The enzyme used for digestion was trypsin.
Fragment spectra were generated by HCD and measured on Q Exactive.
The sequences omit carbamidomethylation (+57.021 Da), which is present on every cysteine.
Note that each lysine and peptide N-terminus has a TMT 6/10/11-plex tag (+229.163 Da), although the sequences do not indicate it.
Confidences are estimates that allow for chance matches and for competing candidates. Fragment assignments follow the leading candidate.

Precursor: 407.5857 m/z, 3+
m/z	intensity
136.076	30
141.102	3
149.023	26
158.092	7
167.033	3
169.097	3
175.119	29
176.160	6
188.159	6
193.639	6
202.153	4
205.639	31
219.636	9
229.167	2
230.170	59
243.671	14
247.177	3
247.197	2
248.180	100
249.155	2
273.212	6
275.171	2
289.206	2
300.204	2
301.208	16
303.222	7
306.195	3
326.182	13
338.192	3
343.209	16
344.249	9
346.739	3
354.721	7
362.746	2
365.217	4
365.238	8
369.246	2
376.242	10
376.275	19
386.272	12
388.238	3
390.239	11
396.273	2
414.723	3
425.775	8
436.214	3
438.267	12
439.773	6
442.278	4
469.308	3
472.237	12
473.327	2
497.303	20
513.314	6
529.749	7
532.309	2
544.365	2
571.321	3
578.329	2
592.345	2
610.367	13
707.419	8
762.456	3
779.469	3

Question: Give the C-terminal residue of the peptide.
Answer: R (arginine).

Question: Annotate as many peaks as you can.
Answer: y1 at 175.119, y3 at 343.209, y4 at 442.278, y5 at 513.314, y6 at 610.367, y7 at 707.419, b1 at 386.272, b1++ at 193.639, b3++ at 306.195, b4++ at 354.721, b5 at 779.469, b5++ at 390.239, b6++ at 439.773, y1-NH3 at 158.092, y3-NH3 at 326.182, b2-NH3 at 497.303, b2-NH3++ at 249.155, PPAV internal at 365.217, tag ion at 230.170

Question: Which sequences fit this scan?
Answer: RQPPAVPAR [99%]

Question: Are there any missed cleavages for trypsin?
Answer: 1 missed, following R1.

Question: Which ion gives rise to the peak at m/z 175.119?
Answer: Assignment for m/z 175.119: y1, i.e. the last residue (R), charge 1+.

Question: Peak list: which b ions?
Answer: b1, b3, b4, b5 and b6.